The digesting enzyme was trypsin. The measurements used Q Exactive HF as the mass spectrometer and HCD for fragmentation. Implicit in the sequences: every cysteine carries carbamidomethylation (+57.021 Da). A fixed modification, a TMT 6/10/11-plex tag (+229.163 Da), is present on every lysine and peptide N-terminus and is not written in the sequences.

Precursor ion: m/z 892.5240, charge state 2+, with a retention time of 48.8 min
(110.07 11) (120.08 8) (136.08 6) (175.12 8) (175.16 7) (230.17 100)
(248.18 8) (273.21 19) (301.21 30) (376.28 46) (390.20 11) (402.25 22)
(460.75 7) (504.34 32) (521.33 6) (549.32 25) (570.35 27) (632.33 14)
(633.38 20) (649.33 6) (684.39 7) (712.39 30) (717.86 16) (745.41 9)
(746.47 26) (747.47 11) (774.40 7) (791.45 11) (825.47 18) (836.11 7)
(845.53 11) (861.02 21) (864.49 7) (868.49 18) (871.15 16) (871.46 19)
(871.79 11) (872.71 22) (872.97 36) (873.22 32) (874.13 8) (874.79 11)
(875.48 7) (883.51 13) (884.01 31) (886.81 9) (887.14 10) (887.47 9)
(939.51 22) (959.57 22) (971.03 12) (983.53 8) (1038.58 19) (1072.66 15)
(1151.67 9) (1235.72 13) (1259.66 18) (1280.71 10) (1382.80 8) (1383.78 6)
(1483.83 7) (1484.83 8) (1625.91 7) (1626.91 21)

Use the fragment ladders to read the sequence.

The precursor, m/z 892.5240 with charge state 2+, has neutral mass 1783.033 Da.

y series from the C-terminal end, starting value H2O + H+ (19.018):
y1 376.28: +357.26 = K(+229.16)
y2 504.34: +128.06 = Q
y3 633.38: +129.04 = E
y4 746.47: +113.09 = L/I
y5 845.53: +99.06 = V
y6 959.57: +114.04 = N
y7 1072.66: +113.09 = L/I
y8 1235.72: +163.06 = Y
y9 1382.80: +147.08 = F
y10 1483.83: +101.03 = T
Interval from the last y ion to the full peptide (MH+): 300.21 = A with the terminal +229.16

b-ion series, N-terminus onward, starting at 1.007 (a proton):
b1 301.21: +300.20 = A with the terminal +229.16
b2 402.25: +101.04 = T
b3 549.32: +147.07 = F
b4 712.39: +163.07 = Y
b5 825.47: +113.08 = L/I
b6 939.51: +114.04 = N
b7 1038.58: +99.07 = V
b8 1151.67: +113.09 = L/I
b9 1280.71: +129.04 = E
The gap from the last b ion to the whole peptide (MH+, less water) is 485.32, which corresponds to a gap (could be K(+229.16) + Q, in either order)

Peptide matched to the spectrum: ATFYLNVLEQK, computed mass 1783.029 Da. These steps cannot tell L from I.

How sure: confident, 99%
Fragment matches:
230.17 whole tag
376.28 y1
504.34 y2
884.01 p-17(2+)
301.21 b1
712.39 b4
746.47 y4
549.32 b3
959.57 y6
402.25 b2
939.51 b6
633.38 y3
1038.58 b7
273.21 a1
825.47 b5
1072.66 y7
883.51 p-18(2+)
1235.72 y8
845.53 y5
1280.71 b9
1151.67 b8
1484.83 y10 isotope
1382.80 y9
120.08 imm(F)
1483.83 y10
136.08 imm(Y)
521.33 a3